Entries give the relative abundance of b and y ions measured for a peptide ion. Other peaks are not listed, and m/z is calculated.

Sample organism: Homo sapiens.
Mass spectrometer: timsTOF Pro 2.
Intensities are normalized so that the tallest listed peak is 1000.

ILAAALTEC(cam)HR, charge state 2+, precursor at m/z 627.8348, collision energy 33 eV
[
[298.213,610] (b3)
[312.178,184] (y2)
[369.250,1000] (b4)
[440.287,507] (b5)
[472.209,434] (y3)
[601.251,926] (y4)
[654.419,647] (b7)
[702.299,515] (y5)
[815.383,882] (y6)
[886.420,441] (y7)
[957.457,801] (y8)
[1028.494,493] (y9)
[1141.578,735] (y10)
]

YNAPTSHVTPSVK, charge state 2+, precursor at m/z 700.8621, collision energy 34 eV
[
[246.181,972] (y2)
[349.151,731] (b3)
[430.266,1000] (y4)
[630.382,648] (y6)
[854.473,731] (y8)
[870.410,593] (b8)
[955.521,444] (y9)
[1052.573,787] (y10)
[1068.511,750] (b10)
]

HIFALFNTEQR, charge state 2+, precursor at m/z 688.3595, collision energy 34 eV
[
[251.150,525] (b2)
[582.340,1000] (b5)
[647.311,505] (y5)
[794.379,980] (y6)
[843.451,356] (b7)
[978.500,456] (y8)
[1125.569,990] (y9)
[1238.653,871] (y10)
]

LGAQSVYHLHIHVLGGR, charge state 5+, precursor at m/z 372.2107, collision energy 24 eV
[
[402.246,1000] (y4)
[501.304,497] (y9²⁺)
[501.314,428] (y5)
[569.833,468] (y10²⁺)
[638.373,491] (y6)
[751.457,729] (y7)
[888.516,538] (y8)
[1001.600,462] (y9)
]

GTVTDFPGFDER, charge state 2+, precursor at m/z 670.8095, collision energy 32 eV
[
[258.145,265] (b3)
[304.162,438] (y2)
[359.193,416] (b4)
[419.188,268] (y3)
[474.219,287] (b5)
[566.257,588] (y4)
[621.288,243] (b6)
[623.278,287] (y5)
[720.331,1000] (y6)
[867.400,695] (y7)
[982.427,261] (y8)
[1037.457,88] (b10)
[1083.474,342] (y9)
[1182.543,250] (y10)
]

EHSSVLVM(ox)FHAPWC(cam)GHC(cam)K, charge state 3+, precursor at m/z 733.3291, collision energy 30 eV
[
[501.224,690] (y4)
[653.325,413] (b6)
[829.873,881] (y13²⁺)
[847.334,1000] (y6)
[879.407,952] (y14²⁺)
[922.923,722] (y15²⁺)
[966.439,428] (y16²⁺)
]

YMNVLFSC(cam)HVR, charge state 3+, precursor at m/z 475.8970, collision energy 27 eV
[
[409.154,790] (b3)
[459.734,810] (y7²⁺)
[566.290,1000] (y9²⁺)
[621.307,280] (b5)
[658.309,910] (y5)
[805.377,810] (y6)
[918.461,650] (y7)
[1017.530,900] (y8)
]

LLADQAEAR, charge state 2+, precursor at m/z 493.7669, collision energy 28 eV
[
[227.175,326] (b2)
[246.156,312] (y2)
[375.199,427] (y3)
[446.236,997] (y4)
[541.298,337] (b5)
[574.294,437] (y5)
[689.321,645] (y6)
[760.358,1000] (y7)
[873.442,197] (y8)
]

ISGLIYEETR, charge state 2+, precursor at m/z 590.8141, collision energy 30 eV
[
[258.145,413] (b3)
[371.229,728] (b4)
[405.209,281] (y3)
[484.313,408] (b5)
[534.252,597] (y4)
[697.315,1000] (y5)
[810.399,384] (y6)
[923.483,44] (y7)
[980.505,520] (y8)
[1067.537,398] (y9)
]